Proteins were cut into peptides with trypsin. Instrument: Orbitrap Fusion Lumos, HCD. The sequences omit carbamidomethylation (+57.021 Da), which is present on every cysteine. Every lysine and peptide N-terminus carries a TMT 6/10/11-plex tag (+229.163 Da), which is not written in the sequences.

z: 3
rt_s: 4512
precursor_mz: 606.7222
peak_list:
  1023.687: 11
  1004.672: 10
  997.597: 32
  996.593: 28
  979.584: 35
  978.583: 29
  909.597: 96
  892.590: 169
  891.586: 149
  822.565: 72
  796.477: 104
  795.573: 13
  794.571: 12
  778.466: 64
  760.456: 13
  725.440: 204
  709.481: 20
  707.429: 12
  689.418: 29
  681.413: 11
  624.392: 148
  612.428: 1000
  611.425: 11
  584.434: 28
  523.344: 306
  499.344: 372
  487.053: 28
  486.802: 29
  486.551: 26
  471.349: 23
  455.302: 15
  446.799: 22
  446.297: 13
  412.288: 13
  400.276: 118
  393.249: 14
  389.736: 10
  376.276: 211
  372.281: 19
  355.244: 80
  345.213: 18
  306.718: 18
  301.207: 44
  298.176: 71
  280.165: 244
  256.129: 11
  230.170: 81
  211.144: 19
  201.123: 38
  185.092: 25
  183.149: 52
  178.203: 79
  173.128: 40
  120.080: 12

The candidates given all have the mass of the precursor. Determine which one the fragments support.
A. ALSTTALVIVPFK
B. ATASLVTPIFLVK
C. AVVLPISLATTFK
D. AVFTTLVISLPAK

C fits best. How many b and y ions match? 3 for A, 2 for B, 13 for C and 3 for D.

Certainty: 99%
Fragment assignments: 612.43: b4 | 499.34: b3 | 523.34: y2 | 280.17: internal PIS-H2O | 376.28: y1 | 725.44: y4 | 892.59: b7-H2O isotope | 891.59: b7-H2O | 624.39: y3 | 400.28: b2 | 796.48: y5 | 909.60: b7 | 230.17: whole tag | 822.57: b6 | 298.18: internal PIS | 778.47: y5-H2O | 183.15: internal LP-CO | 301.21: b1 | 173.13: internal IS-CO | 201.12: internal IS | 979.58: y7-H2O isotope | 997.60: y7 isotope | 978.58: y7-H2O | 584.43: a4 | 996.59: y7 | 471.35: a3 | 709.48: b5 | 211.14: internal LP | 372.28: a2 | 707.43: y4-H2O | 120.08: F immonium | 794.57: a6 | 389.74: y5-H2O 2+ | 1004.67: b8-H2O